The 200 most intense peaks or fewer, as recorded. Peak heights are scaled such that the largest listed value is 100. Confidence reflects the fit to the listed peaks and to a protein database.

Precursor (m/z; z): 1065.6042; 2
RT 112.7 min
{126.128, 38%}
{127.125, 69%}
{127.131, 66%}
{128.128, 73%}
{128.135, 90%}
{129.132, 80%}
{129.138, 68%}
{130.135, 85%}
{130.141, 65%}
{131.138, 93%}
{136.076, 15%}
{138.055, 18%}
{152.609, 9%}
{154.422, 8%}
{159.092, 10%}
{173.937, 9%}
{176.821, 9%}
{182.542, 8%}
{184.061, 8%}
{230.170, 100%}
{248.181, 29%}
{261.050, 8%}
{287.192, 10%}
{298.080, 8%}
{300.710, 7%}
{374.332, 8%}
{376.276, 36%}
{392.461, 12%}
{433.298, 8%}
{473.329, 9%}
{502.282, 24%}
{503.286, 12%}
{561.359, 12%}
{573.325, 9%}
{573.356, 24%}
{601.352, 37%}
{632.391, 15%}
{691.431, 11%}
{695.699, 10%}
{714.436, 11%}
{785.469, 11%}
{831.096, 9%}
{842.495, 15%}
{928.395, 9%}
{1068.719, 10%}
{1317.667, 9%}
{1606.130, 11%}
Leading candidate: [+229.1629]-GTNVIAGVWLEEAGQK[+229.1629]
Match confidence: high
Mods: a TMT 6/10/11-plex tag on the N-terminus and a TMT 6/10/11-plex tag on K16; Calculated monoisotopic mass: 2129.1886 Da; Bonds covered: 9 of 15; Protein match: Plectin (Plec, Q9QXS1); Organism: Mus musculus
Fragment matches: tag reporter (126.128), tag reporter (127.125), tag reporter (127.131), tag reporter (128.128), tag reporter (128.135), tag reporter (129.132), tag reporter (129.138), tag reporter (130.135), tag reporter (130.141), tag reporter (131.138), imm. W (159.092), cleaved tag (230.170), b1 (287.192), y1 (376.276), b3 (502.282), b3 iso1 (503.286), y3 (561.359), a4 (573.356), b4 (601.352), y4 (632.391), b5 (714.436), b6 (785.469), b7 (842.495)

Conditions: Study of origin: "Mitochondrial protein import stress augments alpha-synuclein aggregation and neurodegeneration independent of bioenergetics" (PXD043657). This sample is of Mus musculus origin. Proteins were digested with trypsin. Data were collected on Orbitrap Fusion Lumos.